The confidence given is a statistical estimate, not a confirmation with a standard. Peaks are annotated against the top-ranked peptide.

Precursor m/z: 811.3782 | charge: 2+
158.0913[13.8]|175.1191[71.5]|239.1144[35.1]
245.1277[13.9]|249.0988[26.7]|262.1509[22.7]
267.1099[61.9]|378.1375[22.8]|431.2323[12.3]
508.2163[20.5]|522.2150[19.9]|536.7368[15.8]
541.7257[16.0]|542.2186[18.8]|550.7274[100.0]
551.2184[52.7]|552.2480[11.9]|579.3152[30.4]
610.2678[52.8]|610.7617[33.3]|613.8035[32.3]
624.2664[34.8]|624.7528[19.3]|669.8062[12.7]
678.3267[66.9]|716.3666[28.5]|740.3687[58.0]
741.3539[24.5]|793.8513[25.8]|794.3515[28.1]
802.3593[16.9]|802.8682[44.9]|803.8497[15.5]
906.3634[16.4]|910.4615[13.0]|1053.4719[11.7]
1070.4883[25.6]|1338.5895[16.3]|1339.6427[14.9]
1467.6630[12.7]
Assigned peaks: y1 +R (175.1191) | y2 +S (262.1509) | y5 +GFI (579.3152) | y9 (1070.4883) | y10^2+ +R (613.8035) | y11^2+ +E (678.3267) | b2 +HE (267.1099) | b4 +ER (552.2480) | b7 +QD[-18.0106]E (906.3634) | b8^2+ +H (522.2150) | b9^2+ +G (550.7274) | b10^2+ +F (624.2664) | y1-17 (158.0913) | y2-17 (245.1277) | y9-17 (1053.4719) | y11-17^2+ (669.8062) | y12-17 (1467.6630) | b2-18 (249.0988) | b3-18 (378.1375) | b9-18^2+ (541.7257) | b9-17^2+ (542.2186) | a2 (239.1144) | p-18^2+ (802.3593) | p-17^2+ (802.8682)
Top candidate: HEERQD[-18.0106]EHGFISR, probability 55% / HEERQDE[-18.0106]HGFISR, probability 30%
Localization is not certain.
Source protein: Alpha-crystallin B chain (Cryab, P23927)

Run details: Sample: Mus musculus. Conditions of this sample: strain: C57BL/6J; material: retina; extract: global proteome (no glycan enrichment). Digest: trypsin. Acquired on LTQ Orbitrap Velos with HCD.